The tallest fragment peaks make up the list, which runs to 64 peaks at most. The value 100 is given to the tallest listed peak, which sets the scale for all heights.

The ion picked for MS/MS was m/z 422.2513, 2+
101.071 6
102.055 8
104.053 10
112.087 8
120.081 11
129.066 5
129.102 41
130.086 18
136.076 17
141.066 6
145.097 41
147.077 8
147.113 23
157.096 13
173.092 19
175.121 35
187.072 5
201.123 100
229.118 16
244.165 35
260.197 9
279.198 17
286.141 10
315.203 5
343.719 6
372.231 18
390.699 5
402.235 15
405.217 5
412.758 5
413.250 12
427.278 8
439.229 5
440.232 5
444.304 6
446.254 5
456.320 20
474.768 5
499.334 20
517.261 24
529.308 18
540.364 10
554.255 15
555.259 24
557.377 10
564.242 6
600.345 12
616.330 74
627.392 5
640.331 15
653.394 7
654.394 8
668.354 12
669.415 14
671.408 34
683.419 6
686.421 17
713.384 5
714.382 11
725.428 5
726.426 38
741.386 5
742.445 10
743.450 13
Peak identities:
147.113	y1
260.197	y2
456.320	y4
671.408	y6
742.445	y7
173.092	b2
129.102	y1-H2O
130.086	y1-NH3
653.394	y6-H2O
725.428	y7-NH3
145.097	a2
413.250	precursor-H2O++
Suggested sequence: TANTPVLK (confidence 0.99)
Monoisotopic mass: 842.4862 Da | Error: +2.2 ppm | Matched intensity: 24% | Cleavages seen: 5 of 7 | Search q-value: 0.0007 | Species: Cellulophaga lytica | Neutral mass: 842.488 Da
Another precursor seems to contribute: DIVDSAPK, 2+, precursor 422.72. Ions: b2 229.118, y2 244.165, y3 315.203, y4 402.235, y5 517.261, y6 616.330

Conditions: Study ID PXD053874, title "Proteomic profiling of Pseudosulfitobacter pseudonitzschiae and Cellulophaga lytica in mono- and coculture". Species listed for the study: Cellulophaga lytica and Pseudosulfitobacter pseudonitzschiae. Conditions of this sample: material: cells from agar colonies; medium: RMAR agar (1.2% agar). For digestion, trypsin was used. Spectra from Orbitrap Exploris 480, fragmentation method HCD.